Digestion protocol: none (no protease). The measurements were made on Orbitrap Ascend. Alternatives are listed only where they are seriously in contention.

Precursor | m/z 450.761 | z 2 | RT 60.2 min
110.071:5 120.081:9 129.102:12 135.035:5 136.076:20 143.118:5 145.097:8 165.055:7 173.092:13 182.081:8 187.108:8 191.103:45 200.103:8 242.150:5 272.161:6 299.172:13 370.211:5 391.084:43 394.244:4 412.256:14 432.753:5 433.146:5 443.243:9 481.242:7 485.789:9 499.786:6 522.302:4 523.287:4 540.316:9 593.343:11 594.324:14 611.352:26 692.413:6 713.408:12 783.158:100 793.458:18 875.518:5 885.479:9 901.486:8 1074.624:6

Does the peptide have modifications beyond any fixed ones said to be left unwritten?
No reportable modification.

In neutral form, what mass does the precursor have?
By the relation M = (m/z − 1.00728) × 2, M is 899.507 Da.

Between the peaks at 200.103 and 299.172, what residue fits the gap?
The gap equals 99.069 and corresponds to valine (V), which has a residue mass of 99.068.

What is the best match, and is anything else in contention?
QAVLQAVTA
Conf.: confident, 99%
Other candidates: none in contention

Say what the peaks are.
173.092 = y2-H2O+; 191.103 = y2+; 200.103 = b2+; 272.161 = y3-H2O+; 299.172 = b3+; 394.244 = b4-H2O+; 412.256 = b4+; 522.302 = b5-H2O+; 523.287 = b5-NH3+; 540.316 = b5+; 593.343 = b6-H2O+; 594.324 = b6-NH3+; 611.352 = b6+; 692.413 = b7-H2O+; 793.458 = b8-H2O+

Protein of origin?
Polypyrimidine tract-binding protein 2 (PTBP2, Q9UKA9), residues 147 to 155.

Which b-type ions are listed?
b2, b3, b4, b5 and b6.

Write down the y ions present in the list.
y2.